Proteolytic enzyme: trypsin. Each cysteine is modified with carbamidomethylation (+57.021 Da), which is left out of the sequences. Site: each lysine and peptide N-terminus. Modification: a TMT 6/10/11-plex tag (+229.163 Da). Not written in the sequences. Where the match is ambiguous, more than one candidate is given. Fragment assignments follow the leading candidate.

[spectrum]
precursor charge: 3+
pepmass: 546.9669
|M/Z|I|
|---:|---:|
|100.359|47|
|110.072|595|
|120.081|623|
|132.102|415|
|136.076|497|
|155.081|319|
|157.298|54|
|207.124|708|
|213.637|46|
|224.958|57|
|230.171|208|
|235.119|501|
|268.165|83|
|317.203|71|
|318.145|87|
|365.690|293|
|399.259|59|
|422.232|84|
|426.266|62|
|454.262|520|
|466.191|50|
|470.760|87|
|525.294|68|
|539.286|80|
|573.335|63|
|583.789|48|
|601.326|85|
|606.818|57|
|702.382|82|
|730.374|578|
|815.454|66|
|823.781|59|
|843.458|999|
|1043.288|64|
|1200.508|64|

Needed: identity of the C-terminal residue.
Leucine or isoleucine [L/I].

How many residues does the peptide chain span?
Peptide length = 12 residues.

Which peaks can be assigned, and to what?
132.102 y1 +L, 399.259 y4 +PGL, 317.203 b1 +S, 454.262 b2 +H, 601.326 b3 +F, 730.374 b4 +E, 365.690 b4^2, 843.458 b5 +L, 422.232 b5^2, 470.760 b6^2 +P, 539.286 b7^2 +H, 426.266 a2, 573.335 a3, 702.382 a4, 155.081 internal PG, 207.124 internal PH-28, 235.119 internal PH, 268.165 internal PGL, 318.145 internal YPG, 110.072 Imm-H, 120.081 Imm-F, 136.076 Imm-Y, 230.171 tag ion

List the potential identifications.
1. SHFELPHYPGLL, 99%